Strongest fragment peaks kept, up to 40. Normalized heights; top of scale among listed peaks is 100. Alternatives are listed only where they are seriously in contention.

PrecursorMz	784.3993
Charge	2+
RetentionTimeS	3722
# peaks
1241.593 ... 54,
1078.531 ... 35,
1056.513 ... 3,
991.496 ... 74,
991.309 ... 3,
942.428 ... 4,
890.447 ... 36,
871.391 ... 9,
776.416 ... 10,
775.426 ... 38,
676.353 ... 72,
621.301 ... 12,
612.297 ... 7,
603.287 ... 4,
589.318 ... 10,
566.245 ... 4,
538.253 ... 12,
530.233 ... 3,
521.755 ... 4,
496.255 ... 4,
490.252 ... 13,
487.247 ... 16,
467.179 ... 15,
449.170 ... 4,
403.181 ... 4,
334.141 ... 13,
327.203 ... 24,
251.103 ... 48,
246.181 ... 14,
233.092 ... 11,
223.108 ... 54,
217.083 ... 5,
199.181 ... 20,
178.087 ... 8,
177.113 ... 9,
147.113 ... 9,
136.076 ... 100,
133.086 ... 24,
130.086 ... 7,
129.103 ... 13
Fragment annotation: 147.113 y1, 246.181 y2, 490.252 y4, 589.318 y5, 676.353 y6, 775.426 y7, 890.447 y8, 991.496 y9, 496.255 y9^2, 1241.593 y11, 621.301 y11^2, 129.103 y1-H2O, 130.086 y1-NH3, 487.247 y9-H2O^2, 612.297 y11-H2O^2, 217.083 int. TD, 223.108 int. YS-CO, 233.092 int. YS-H2O, 251.103 int. YS, 403.181 int. STDV, 467.179 int. YSTD, 136.076 imm Y
Rank 1: GIRYSTDVSVDEVK
Probability: 0.90
Also possible: -
Modified residues: none; Mass error: -3.1 ppm; Explained intensity: 76%; Observed mass: 1566.784 Da; Order not shown by the fragments: G1-R3, Y4-S5, D11-E12

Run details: Taxonomy: Homo sapiens. Sample details: material: cell line. Fragmentation: HCD.